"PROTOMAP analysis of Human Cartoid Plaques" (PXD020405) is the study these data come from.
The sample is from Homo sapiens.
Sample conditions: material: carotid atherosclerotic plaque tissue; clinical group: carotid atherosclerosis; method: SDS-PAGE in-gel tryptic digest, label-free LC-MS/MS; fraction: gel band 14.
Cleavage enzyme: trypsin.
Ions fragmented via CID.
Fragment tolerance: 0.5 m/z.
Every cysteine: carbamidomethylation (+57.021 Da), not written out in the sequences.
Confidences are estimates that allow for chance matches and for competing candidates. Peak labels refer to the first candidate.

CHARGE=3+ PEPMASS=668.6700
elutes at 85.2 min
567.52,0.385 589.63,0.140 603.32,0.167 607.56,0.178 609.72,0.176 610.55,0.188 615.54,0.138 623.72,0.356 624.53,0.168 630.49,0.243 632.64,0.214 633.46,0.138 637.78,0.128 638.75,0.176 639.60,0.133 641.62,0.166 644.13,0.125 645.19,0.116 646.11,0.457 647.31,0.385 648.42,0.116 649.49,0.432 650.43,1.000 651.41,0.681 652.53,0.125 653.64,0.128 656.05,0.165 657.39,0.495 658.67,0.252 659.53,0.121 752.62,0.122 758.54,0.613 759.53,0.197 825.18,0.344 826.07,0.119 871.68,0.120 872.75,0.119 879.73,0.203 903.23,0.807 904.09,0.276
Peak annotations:
m/z 630.49: y5
m/z 758.54: y6
m/z 871.68: y7
m/z 903.23: y14^2
m/z 567.52: b9^2
m/z 623.72: b10^2
m/z 752.62: b12^2
m/z 759.53: y6 13C
Putative IDs:
  AQKDEEK(+27.99)M(+15.99)EIQEIQLK 0.50
  AQK(+27.99)DEEKM(+15.99)EIQEIQLK 0.35
  something else 0.15
The site of the modification is ambiguous.
Source protein: Tropomyosin alpha-1 chain (TPM1, P09493)
Protein positions: 134-149
Organism: Homo sapiens
Observed mass: 2002.988 Da